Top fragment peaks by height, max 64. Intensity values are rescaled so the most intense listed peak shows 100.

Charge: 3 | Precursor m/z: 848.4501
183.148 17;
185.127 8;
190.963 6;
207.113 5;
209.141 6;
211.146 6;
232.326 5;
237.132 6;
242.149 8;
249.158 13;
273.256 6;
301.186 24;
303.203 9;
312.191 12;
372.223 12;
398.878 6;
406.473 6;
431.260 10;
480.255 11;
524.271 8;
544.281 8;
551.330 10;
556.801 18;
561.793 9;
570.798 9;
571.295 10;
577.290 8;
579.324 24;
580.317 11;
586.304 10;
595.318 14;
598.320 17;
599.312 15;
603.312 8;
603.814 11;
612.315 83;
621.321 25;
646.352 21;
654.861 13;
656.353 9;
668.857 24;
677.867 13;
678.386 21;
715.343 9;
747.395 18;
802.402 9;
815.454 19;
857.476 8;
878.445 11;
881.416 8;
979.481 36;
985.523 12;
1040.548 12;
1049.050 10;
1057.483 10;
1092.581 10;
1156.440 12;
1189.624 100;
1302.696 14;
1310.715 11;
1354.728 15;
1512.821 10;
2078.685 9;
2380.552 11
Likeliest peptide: ALGTHVVHSTHTLPLTMTSQQGVK (firm, 99%)
Theoretical neutral mass: 2542.3326 Da | Matched intensity: 66% | Bond coverage: 16 of 23 | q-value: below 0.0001 | Residues the ladder does not order: A1-L2, T4-H5, S9-H11, S19-Q20, G22-K24
Peak identities: 303.20: y3+ | 431.26: y4+ | 646.35: y6+ | 747.40: y7+ | 878.45: y8+ | 979.48: y9+ | 1092.58: y10+ | 1189.62: y11+ | 595.32: y11++ | 1302.70: y12+ | 185.13: b2+ | 242.15: b3+ | 480.26: b5+ | 579.32: b6+ | 678.39: b7+ | 815.45: b8+ | 570.80: b11++ | 621.32: b12++ | 1354.73: b13+ | 677.87: b13++ | 586.30: y11-H2O++ | 985.52: b10-H2O+ | 561.79: b11-H2O++ | 612.32: b12-H2O++ | 668.86: b13-H2O++ | 551.33: a6+ | 183.15: internal-LP-CO | 209.14: internal-HV-CO | 211.15: internal-LP | 237.13: internal-HV | 312.19: internal-TLP | 544.28: internal-PLTMT | 571.30: b11++ M+1

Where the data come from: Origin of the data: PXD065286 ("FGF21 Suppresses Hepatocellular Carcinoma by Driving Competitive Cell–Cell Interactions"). Sample origin: Canis lupus familiaris. Conditions of this sample: strain: MDCK; material: cells; genotype: FLAG-tagged ASK1 stable expression with tetracycline-inducible Scrib shRNA; extract: biotin switch, anti-FLAG immunoprecipitation of ASK1, trypsin digest. Cleavage enzyme: trypsin. Instrument | Q Exactive.